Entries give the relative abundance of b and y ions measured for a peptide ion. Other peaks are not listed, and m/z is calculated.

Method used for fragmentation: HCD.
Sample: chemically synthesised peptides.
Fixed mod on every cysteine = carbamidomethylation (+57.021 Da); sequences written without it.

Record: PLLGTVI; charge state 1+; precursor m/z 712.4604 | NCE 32
132.102	1	y1
211.144	100	b2
231.170	11	y2
324.228	45	b3
381.250	26	b4
389.239	3	y4
482.297	47	b5
502.324	12	y5
581.366	23	b6
615.408	2	y6

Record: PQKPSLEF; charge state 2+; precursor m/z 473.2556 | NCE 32
166.086	100	y1
226.119	77	b2
269.653	2	b5²⁺
295.129	8	y2
326.195	8	b6²⁺
354.214	52	b3
390.716	32	b7²⁺
408.213	3	y3
451.266	1	b4
538.298	10	b5
592.298	42	y5
651.382	24	b6
720.393	38	y6
780.425	21	b7
848.451	18	y7

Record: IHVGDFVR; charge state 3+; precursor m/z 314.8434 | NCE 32
175.119	86	y1
251.150	88	b2
274.187	100	y2
297.156	9	y5²⁺
350.219	18	b3
407.240	7	b4
421.256	25	y3
522.267	11	b5
593.304	5	y5

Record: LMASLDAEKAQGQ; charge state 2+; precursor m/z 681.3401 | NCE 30
147.076	37	y1
204.098	32	y2
245.132	100	b2
316.169	29	b3
332.156	6	y3
403.201	22	b4
516.285	3	b5
531.289	27	y5
559.278	3	y11²⁺
624.798	2	y12²⁺
631.312	6	b6
660.331	25	y6
702.349	2	b7
731.368	37	y7
831.392	3	b8
846.395	82	y8
959.479	29	y9
1030.524	10	b10
1046.511	40	y10
1117.548	58	y11
1158.582	12	b11
1215.604	5	b12
1248.589	4	y12

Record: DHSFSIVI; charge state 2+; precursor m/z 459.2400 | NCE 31
132.102	100	y1
231.170	34	y2
253.093	76	b2
340.125	37	b3
487.194	33	b4
574.226	85	b5
687.310	46	b6
786.378	20	b7

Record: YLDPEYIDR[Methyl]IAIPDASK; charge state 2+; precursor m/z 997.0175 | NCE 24
147.113	1	y1
234.145	5	y2
305.182	14	y3
392.182	1	b3
517.262	60	y5
618.277	3	b5
630.346	5	y6
688.383	3	y12²⁺
701.383	3	y7
801.430	100	y14²⁺
814.467	1	y8
858.944	7	y15²⁺
880.449	4	b15²⁺
923.965	1	b16²⁺
984.584	7	y9
1009.451	5	b8
1292.652	3	b10
1363.689	4	b11
1476.773	34	b12
1688.853	3	b14

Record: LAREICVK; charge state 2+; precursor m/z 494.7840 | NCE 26
147.113	82	y1
185.128	7	b2
246.181	32	y2
341.230	6	b3
372.197	41	b6²⁺
402.723	4	y6²⁺
406.212	19	y3
421.731	6	b7²⁺
438.242	10	y7²⁺
470.272	17	b4
519.296	13	y4
583.356	32	b5
648.339	8	y5
743.387	80	b6
804.440	3	y6
842.455	100	b7
875.477	3	y7